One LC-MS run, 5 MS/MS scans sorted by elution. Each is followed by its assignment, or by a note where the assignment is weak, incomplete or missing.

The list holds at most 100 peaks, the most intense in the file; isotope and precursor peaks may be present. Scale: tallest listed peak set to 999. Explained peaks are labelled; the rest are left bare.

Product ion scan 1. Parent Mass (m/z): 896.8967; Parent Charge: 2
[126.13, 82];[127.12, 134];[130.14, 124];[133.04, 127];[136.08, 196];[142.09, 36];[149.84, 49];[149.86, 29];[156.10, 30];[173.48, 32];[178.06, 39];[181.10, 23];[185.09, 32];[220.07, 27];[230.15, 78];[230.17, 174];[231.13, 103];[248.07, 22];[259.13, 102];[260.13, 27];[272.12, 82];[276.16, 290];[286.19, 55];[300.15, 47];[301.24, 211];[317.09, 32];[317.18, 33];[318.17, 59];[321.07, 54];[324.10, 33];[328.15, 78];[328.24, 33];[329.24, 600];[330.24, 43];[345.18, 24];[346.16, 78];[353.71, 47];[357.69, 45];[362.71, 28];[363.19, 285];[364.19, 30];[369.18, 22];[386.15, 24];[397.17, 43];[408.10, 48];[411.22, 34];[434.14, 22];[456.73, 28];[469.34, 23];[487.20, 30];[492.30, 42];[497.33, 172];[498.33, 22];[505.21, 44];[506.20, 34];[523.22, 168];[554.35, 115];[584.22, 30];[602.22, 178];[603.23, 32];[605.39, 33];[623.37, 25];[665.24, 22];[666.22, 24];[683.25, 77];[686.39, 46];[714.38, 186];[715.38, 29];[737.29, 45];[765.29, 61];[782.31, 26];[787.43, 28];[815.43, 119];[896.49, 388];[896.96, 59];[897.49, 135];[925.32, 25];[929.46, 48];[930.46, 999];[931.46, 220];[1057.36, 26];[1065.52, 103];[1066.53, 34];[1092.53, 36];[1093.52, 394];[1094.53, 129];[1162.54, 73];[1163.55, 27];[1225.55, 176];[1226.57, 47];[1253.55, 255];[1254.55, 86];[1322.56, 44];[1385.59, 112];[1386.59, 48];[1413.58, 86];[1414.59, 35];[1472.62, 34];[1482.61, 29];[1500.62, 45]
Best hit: no reliable match

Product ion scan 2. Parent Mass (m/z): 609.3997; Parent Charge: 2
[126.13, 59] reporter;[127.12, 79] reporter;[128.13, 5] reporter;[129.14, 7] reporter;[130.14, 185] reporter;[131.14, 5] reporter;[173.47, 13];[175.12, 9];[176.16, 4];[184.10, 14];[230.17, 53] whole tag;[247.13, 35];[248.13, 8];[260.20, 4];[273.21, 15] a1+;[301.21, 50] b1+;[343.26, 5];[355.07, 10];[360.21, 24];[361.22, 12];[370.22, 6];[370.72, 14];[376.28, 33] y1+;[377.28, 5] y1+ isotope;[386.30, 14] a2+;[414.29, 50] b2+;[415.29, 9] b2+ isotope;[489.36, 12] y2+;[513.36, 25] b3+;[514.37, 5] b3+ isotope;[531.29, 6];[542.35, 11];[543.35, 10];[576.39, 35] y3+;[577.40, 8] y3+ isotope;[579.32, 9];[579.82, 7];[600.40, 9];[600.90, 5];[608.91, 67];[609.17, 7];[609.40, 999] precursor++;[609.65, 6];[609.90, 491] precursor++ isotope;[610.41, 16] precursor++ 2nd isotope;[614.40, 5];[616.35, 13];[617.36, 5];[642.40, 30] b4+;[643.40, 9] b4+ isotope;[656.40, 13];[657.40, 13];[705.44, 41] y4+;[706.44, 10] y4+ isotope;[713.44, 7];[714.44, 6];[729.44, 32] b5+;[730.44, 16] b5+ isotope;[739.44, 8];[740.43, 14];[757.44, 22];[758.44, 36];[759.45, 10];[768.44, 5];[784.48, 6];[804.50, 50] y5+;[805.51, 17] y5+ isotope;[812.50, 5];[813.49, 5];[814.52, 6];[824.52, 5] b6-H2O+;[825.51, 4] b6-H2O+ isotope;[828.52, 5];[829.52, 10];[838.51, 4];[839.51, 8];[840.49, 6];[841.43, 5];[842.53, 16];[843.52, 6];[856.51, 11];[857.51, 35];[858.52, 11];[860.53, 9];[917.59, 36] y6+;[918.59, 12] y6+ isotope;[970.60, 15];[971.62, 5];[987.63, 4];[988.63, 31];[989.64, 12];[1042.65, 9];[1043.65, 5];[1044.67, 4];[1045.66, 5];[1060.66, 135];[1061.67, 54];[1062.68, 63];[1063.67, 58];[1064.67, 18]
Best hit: (tmt)-AIVESLK(tmt) - 45%; or (tmt)-ALVESLK(tmt) - 45%
Mass alone cannot separate the I and L versions.

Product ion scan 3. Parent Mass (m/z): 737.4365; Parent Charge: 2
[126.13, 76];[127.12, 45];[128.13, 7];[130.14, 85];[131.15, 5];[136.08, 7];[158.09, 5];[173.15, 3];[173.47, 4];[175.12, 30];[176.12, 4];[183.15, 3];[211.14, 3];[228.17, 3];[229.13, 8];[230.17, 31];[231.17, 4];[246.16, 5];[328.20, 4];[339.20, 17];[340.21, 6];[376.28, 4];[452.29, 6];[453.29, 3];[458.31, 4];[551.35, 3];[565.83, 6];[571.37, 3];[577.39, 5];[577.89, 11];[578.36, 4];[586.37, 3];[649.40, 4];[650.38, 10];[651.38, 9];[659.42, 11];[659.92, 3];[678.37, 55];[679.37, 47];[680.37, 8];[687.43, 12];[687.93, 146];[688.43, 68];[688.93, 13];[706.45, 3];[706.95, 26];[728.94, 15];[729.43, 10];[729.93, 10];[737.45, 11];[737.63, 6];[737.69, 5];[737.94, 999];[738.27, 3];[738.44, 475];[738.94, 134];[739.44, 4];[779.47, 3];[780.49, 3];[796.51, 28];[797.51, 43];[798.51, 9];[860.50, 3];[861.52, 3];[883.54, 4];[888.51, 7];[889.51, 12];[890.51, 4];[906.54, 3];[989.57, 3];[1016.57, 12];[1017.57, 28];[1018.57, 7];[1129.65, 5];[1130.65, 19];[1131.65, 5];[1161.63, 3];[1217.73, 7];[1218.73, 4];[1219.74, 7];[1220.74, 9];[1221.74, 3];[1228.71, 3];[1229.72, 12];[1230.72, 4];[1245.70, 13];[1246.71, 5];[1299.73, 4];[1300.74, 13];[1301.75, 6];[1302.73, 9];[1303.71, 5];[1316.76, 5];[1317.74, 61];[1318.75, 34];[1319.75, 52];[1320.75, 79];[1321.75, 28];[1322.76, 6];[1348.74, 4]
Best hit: no reliable match

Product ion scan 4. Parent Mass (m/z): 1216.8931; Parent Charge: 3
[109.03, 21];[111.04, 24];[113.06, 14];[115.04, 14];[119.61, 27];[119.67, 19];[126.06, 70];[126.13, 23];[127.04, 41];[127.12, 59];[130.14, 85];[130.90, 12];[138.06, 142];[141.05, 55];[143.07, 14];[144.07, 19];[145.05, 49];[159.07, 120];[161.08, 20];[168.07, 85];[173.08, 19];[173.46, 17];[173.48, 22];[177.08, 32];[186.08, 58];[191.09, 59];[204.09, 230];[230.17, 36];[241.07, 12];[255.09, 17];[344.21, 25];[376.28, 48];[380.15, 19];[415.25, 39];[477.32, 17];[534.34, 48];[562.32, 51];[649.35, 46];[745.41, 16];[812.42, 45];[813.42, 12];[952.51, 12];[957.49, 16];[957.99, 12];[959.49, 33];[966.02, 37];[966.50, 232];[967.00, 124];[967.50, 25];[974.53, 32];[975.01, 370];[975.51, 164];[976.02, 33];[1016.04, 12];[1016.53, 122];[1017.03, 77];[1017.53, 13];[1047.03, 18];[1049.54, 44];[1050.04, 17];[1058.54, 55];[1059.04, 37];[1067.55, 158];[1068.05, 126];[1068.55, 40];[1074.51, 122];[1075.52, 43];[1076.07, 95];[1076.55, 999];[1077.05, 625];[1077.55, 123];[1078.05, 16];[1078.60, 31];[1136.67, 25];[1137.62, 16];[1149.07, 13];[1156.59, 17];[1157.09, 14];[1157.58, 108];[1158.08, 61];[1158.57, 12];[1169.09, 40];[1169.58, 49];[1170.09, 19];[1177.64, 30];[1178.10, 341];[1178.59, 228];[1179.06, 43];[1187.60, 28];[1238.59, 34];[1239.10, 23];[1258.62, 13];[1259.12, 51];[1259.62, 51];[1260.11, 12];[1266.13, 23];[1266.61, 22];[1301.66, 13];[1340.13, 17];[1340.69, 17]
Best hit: none found

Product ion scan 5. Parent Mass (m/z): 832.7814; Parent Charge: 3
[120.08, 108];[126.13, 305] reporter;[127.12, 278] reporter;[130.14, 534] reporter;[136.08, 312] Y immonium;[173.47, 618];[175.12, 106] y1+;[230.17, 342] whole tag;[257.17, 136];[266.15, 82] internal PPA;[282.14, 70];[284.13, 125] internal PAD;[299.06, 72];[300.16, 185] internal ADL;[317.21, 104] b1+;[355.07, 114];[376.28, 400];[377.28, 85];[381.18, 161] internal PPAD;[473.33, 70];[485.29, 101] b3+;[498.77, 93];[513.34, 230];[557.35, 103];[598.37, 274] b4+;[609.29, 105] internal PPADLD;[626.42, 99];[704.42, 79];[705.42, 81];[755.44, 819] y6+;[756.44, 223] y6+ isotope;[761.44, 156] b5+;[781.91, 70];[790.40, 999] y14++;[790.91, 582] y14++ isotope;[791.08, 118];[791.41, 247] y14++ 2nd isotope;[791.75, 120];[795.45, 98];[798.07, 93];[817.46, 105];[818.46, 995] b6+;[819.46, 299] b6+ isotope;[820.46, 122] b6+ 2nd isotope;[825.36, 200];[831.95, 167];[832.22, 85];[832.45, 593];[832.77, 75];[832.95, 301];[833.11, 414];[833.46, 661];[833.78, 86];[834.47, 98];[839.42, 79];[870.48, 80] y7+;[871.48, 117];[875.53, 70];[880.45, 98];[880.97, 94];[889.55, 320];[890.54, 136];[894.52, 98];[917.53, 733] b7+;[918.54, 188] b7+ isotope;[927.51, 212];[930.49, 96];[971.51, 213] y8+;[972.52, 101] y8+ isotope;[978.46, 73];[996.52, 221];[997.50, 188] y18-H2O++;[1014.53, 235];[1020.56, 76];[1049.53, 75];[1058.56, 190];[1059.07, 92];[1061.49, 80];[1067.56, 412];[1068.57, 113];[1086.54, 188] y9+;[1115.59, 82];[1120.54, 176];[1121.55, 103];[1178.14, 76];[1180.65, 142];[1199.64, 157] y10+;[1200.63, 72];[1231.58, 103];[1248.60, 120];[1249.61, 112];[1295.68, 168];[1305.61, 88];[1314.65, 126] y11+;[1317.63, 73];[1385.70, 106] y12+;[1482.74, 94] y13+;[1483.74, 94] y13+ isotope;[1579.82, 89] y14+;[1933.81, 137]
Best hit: (tmt)-SPALYGVPPADLDTDPLLQER - 99%

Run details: Species of origin: Chlamydomonas reinhardtii. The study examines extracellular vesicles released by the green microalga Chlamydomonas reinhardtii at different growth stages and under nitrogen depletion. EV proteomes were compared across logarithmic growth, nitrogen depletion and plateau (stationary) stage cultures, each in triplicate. Experimental condition: material: extracellular vesicles from culture medium. Enzymatic digestion was performed using trypsin. Instrument: Orbitrap Fusion (fragmentation by HCD).